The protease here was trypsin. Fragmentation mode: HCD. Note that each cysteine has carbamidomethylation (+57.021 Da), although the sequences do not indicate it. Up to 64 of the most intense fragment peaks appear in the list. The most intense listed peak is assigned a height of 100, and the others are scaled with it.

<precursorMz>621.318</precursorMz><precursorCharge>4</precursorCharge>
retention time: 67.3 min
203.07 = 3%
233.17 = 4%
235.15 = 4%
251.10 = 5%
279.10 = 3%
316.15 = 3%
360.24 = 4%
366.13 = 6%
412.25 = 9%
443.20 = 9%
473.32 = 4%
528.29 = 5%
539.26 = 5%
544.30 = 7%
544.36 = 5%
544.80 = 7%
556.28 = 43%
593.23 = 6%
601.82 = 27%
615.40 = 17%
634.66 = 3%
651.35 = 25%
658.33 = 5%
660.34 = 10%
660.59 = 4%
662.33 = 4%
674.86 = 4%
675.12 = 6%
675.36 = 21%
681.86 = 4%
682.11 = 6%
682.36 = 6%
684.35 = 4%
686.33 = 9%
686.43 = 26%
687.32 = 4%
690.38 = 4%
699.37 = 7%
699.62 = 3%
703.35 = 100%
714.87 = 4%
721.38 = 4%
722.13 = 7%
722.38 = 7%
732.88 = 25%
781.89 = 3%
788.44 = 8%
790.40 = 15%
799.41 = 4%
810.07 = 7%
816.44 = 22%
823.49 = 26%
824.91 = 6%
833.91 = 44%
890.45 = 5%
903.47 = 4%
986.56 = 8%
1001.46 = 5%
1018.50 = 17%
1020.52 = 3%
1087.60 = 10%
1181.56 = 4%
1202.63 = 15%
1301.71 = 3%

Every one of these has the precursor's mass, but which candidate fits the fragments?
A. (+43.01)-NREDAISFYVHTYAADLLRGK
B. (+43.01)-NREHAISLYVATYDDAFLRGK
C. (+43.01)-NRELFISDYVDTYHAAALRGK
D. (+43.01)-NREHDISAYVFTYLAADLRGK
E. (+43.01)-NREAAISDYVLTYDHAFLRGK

C, that is, (+43.01)-NRELFISDYVDTYHAAALRGK. Matched fragment ions of the b and y series: 4 for A, 5 for B, 24 for C, 4 for D and 5 for E.

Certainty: 99%
Explained peaks:
360.24,y3 +RGK
473.32,y4 +L
615.40,y6 +AA
686.43,y7 +A
823.49,y8 +H
412.25,y8²⁺
986.56,y9 +Y
1087.60,y10 +T
544.30,y10²⁺
1202.63,y11 +D
601.82,y11²⁺
1301.71,y12 +V
651.35,y12²⁺
732.88,y13²⁺ +Y
790.40,y14²⁺ +D
833.91,y15²⁺ +S
890.45,y16²⁺ +I
443.20,b3 +(+43.01)-NRE
556.28,b4 +L
703.35,b5 +F
816.44,b6 +I
903.47,b7 +S
1018.50,b8 +D
1181.56,b9 +Y
781.89,y14-NH3²⁺
824.91,y15-H2O²⁺
539.26,b4-NH3
686.33,b5-NH3
799.41,b6-NH3
1001.46,b8-NH3
528.29,a4
675.36,a5
788.44,a6
203.07,internal SD
251.10,internal DY-CO
279.10,internal DY
316.15,internal ISD
366.13,internal SDY
544.80,y10²⁺+i